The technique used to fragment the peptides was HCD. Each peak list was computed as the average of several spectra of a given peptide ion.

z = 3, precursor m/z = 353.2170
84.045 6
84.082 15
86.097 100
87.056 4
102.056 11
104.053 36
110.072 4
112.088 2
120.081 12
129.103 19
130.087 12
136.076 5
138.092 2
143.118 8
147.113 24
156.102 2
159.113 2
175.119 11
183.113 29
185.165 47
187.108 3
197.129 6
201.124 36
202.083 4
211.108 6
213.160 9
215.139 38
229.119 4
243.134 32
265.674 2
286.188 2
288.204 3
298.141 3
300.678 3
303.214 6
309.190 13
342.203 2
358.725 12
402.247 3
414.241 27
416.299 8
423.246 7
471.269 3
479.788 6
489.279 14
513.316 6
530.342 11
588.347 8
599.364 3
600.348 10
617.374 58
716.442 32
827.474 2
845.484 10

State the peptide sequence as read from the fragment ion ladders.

The precursor ion (m/z 353.2170, charge 3+) has a neutral mass of 1056.629 Da.

From the C-terminus, the y series, with water plus one proton (19.018) as its origin:
y1 147.113: +128.095 = K
y2 303.214: +156.101 = R
y3 416.299: +113.085 = L/I
y4 530.342: +114.043 = N
y5 617.374: +87.032 = S
y6 716.442: +99.068 = V
y7 845.484: +129.042 = E
The last y ion falls 212.15 short of MH+, which corresponds to possibly L/I + V (order not shown)

Take a proton (1.007) as the start and read the b series from the N-terminus:
b2 213.160: +212.153 = possibly L/I + V (order not shown)
b3 342.203: +129.043 = E

Sequence with mass gaps: <212.153>EVSNLRK. Leu and Ile weigh the same, so both are written L.

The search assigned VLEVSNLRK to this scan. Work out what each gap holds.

Gap 212.153 -> VL (212.152)
Whole peptide: calculated 1056.629 Da, measured 1056.629.

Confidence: 0.99
Assigned peaks: {"E-H2O immonium": 84.045, "K-NH3 immonium": 84.082, "L/I immonium": 86.097, "N immonium": 87.056, "E immonium": 102.056, "R-NH3 immonium": 112.088, "y1-H2O": 129.103, "y1-NH3": 130.087, "y1": 147.113, "int VS-CO": 159.113, "a2": 185.165, "int VS": 187.108, "int EV-CO": 201.124, "int SN": 202.083, "int EV-H2O": 211.108, "b2": 213.160, "int LE-CO": 215.139, "int EV": 229.119, "int LE": 243.134, "y4(2+)": 265.674, "y2-NH3": 286.188, "y5-NH3(2+)": 300.678, "y2": 303.214, "y5(2+)": 309.190, "b3": 342.203, "y6(2+)": 358.725, "y7-H2O(2+)": 414.241, "y3": 416.299, "y7(2+)": 423.246, "int SNLR": 471.269, "y8(2+)": 479.788, "y4-NH3": 513.316, "y4": 530.342, "y5-H2O": 599.364, "y5-NH3": 600.348, "y5": 617.374, "y6": 716.442, "y7-H2O": 827.474, "y7": 845.484}